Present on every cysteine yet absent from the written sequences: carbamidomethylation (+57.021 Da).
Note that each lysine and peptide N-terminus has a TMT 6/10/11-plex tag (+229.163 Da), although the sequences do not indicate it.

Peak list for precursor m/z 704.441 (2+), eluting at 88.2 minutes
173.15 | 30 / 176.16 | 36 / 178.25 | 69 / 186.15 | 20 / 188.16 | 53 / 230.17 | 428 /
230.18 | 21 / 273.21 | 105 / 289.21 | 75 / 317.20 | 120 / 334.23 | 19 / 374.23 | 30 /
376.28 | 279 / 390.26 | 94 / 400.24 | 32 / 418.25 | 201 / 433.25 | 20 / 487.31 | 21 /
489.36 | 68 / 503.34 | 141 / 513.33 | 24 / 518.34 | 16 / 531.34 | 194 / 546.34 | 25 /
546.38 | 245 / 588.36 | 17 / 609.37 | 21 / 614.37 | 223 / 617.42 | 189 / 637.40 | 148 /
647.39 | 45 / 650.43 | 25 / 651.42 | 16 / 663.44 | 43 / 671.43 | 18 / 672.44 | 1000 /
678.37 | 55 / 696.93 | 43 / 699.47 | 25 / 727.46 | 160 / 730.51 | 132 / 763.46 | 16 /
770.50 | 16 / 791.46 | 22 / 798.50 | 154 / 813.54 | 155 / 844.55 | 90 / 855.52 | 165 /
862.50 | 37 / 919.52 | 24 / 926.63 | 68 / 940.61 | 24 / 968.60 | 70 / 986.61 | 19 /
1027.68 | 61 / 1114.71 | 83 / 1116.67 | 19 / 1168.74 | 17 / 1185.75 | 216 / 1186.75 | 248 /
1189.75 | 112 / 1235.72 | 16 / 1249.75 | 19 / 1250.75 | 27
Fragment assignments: 376.28 (y1), 489.36 (y2), 546.38 (y3), 617.42 (y4), 730.51 (y5), 546.34 (y8++), 317.20 (b1), 418.25 (b2), 531.34 (b3), 678.37 (b4), 791.46 (b5), 862.50 (b6), 919.52 (b7), 813.54 (y6-CH4SO), 926.63 (y7-CH4SO), 1027.68 (y8-CH4SO), 400.24 (b2-H2O), 513.33 (b3-H2O), 614.37 (b4-CH4SO), 727.46 (b5-CH4SO), 798.50 (b6-CH4SO), 855.52 (b7-CH4SO), 968.60 (b8-CH4SO), 289.21 (a1), 390.26 (a2), 503.34 (a3), 763.46 (a5), 672.44 (precursor-CH4SO++), 230.17 (tag ion)
Top candidate: STLM(+15.99)LAGIK
Probability correct: 99%
Other possibilities: none close
Modifications: oxidation on M4; Molecular formula: C57[13C]8H116N12[15N]2O17S; Calculated mass: 1406.8573 Da; Backbone bonds with an ion: 8 of 8; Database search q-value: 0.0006; Source protein: Glucose-1-phosphate thymidylyltransferase (Dhaf_4472, B8FWH6); Position in protein: 39-47; Species: Desulfitobacterium hafniense; Neutral mass: 1406.867 Da; Specificity: one end was not made by the enzyme; Order not fixed by the main ion series: none

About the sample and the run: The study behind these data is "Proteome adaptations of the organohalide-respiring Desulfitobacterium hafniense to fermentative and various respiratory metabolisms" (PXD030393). The sample was sourced from Desulfitobacterium hafniense DCB-2. Recorded for this sample: strain: DCB-2; material: cells; extract: OFF-Gel peptide fraction; fraction: 12. The digesting enzyme was trypsin. Acquired on Orbitrap Fusion Lumos with HCD.